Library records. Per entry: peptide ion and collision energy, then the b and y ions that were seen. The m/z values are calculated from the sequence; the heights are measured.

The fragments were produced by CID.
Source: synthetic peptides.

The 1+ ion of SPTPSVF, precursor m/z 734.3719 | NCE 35
265.155	5	y(2)
286.140	4	b(3)
383.193	1	b(4)
449.239	100	y(4)
470.225	5	b(5)
550.287	23	y(5)
569.293	81	b(6)
647.340	2	y(6)

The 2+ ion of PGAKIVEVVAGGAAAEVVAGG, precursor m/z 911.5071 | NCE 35
354.214	3	b(4)
402.235	2	y(5)
467.298	9	b(5)
531.277	2	y(6)
566.366	18	b(6)
575.335	2	b(13)^2
602.314	6	y(7)
610.854	5	b(14)^2
646.372	10	b(15)^2
673.352	8	y(8)
695.409	18	b(7)
710.893	54	b(16)^2
744.389	8	y(9)
760.428	52	b(17)^2
794.477	62	b(8)
801.410	29	y(10)
809.962	44	b(18)^2
834.470	21	y(19)^2
845.480	42	b(19)^2
858.432	35	y(11)
862.981	17	y(20)^2
873.991	30	b(20)^2
893.545	100	b(9)
929.469	8	y(12)
964.583	48	b(10)
1021.604	30	b(11)
1028.537	12	y(13)
1078.625	16	b(12)
1127.605	9	y(14)
1149.663	19	b(13)
1220.700	21	b(14)
1256.648	7	y(15)
1291.737	11	b(15)
1355.717	3	y(16)
1420.779	8	b(16)
1519.848	5	b(17)
1618.916	1	b(18)

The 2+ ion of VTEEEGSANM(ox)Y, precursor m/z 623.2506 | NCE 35
182.081	10	y(1)
201.123	4	b(2)
329.117	25	y(2)
330.166	11	b(3)
443.159	63	y(3)
459.209	50	b(4)
514.197	61	y(4)
588.251	90	b(5)
601.229	42	y(5)
645.273	21	b(6)
658.250	100	y(6)
732.305	55	b(7)
787.293	53	y(7)
803.342	46	b(8)
916.335	13	y(8)
917.385	31	b(9)
1045.378	3	y(9)
1064.420	46	b(10)

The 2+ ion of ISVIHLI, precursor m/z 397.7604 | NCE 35
132.102	4	y(1)
201.123	43	b(2)
245.186	3	y(2)
275.671	3	b(5)^2
297.702	8	y(5)^2
300.192	4	b(3)
332.213	7	b(6)^2
341.218	4	y(6)^2
382.245	10	y(3)
413.276	2	b(4)
495.329	34	y(4)
550.335	4	b(5)
594.397	100	y(5)
663.419	13	b(6)
681.429	30	y(6)

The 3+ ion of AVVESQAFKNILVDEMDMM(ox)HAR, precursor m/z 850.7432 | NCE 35
246.156	3	y(2)
270.181	2	b(3)
331.149	8	y(5)^2
383.215	10	y(3)
388.663	2	y(6)^2
399.224	5	b(4)
454.183	7	y(7)^2
486.256	3	b(5)
518.704	8	y(8)^2
530.250	8	y(4)
537.783	5	b(10)^2
576.218	6	y(9)^2
594.325	14	b(11)^2
614.314	4	b(6)
625.752	18	y(10)^2
650.867	24	b(12)^2
661.291	21	y(5)
682.294	8	y(11)^2
685.352	19	b(7)
700.401	12	b(13)^2
738.836	5	y(12)^2
757.914	16	b(14)^2
776.318	28	y(6)
795.857	10	y(13)^2
822.436	57	b(15)^2
832.420	100	b(8)
859.905	4	y(14)^2
887.956	7	b(16)^2
907.358	17	y(7)
933.439	21	y(15)^2
945.469	6	b(17)^2
960.515	12	b(9)
968.958	10	y(16)^2
1010.990	5	b(18)^2
1032.987	10	y(17)^2
1036.401	22	y(8)
1074.558	20	b(10)
1076.503	30	y(18)^2
1084.507	43	b(19)^2
1141.024	18	y(19)^2
1151.428	49	y(9)
1153.037	19	b(20)^2
1187.642	23	b(11)
1188.555	23	b(21)^2
1190.558	23	y(20)^2
1240.093	2	y(21)^2
1250.496	21	y(10)
1300.726	13	b(12)
1363.580	7	y(11)
1399.794	7	b(13)
1514.821	6	b(14)
1889.931	2	b(17)

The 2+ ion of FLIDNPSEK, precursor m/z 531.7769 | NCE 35
261.160	36	b(2)
374.244	6	b(3)
401.701	4	y(7)^2
460.240	5	y(4)
489.271	6	b(4)
574.283	9	y(5)
603.314	2	b(5)
689.310	33	y(6)
802.394	100	y(7)
915.478	3	y(8)
916.441	3	b(8)

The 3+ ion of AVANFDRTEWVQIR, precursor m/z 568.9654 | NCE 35
171.113	4	b(2)
242.150	2	b(3)
258.169	2	y(4)^2
288.203	3	y(2)
351.208	8	y(5)^2
356.193	1	b(4)
416.262	12	y(3)
438.222	1	b(8)^2
503.261	25	b(5)
515.330	12	y(4)
544.304	2	y(8)^2
595.783	11	b(10)^2
601.817	10	y(9)^2
645.317	7	b(11)^2
675.352	10	y(10)^2
701.409	19	y(5)
709.347	4	b(12)^2
732.373	21	y(11)^2
765.889	2	b(13)^2
767.892	100	y(12)^2
830.452	1	y(6)
1004.480	5	b(9)

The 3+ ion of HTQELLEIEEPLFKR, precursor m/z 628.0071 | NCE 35
239.114	10	b(2)
330.713	48	y(5)^2
395.235	10	y(6)^2
426.217	5	b(7)^2
450.282	24	y(3)
459.756	14	y(7)^2
482.759	5	b(8)^2
496.215	5	b(4)
516.298	52	y(8)^2
563.366	14	y(4)
580.819	10	y(9)^2
609.299	33	b(5)
660.419	100	y(5)
693.903	10	y(11)^2
722.383	24	b(6)
758.424	10	y(12)^2
789.462	43	y(6)
790.404	24	b(13)^2
822.454	52	y(13)^2
851.426	81	b(7)
872.978	81	y(14)^2
918.504	43	y(7)
964.510	19	b(8)
1031.588	14	y(8)
1093.552	14	b(9)
1160.631	5	y(9)
1222.595	10	b(10)

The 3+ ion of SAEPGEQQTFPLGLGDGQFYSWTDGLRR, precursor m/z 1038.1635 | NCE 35
743.365	30	y(12)^2
829.390	30	y(14)^2
914.442	20	y(16)^2
1019.511	100	y(18)^2
1075.469	10	b(10)
1093.045	20	y(19)^2
1143.569	40	y(20)^2
1207.598	30	y(21)^2
1271.627	30	y(22)^2
1413.186	70	y(25)^2

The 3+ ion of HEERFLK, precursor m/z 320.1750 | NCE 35
130.602	22	y(2)^2
147.113	16	y(1)
204.136	4	y(3)^2
260.197	4	y(2)
267.109	23	b(2)
276.630	14	b(4)^2
282.187	12	y(4)^2
346.708	59	y(5)^2
350.164	41	b(5)^2
396.151	3	b(3)
406.706	100	b(6)^2
407.265	40	y(3)
411.229	30	y(6)^2
563.366	1	y(4)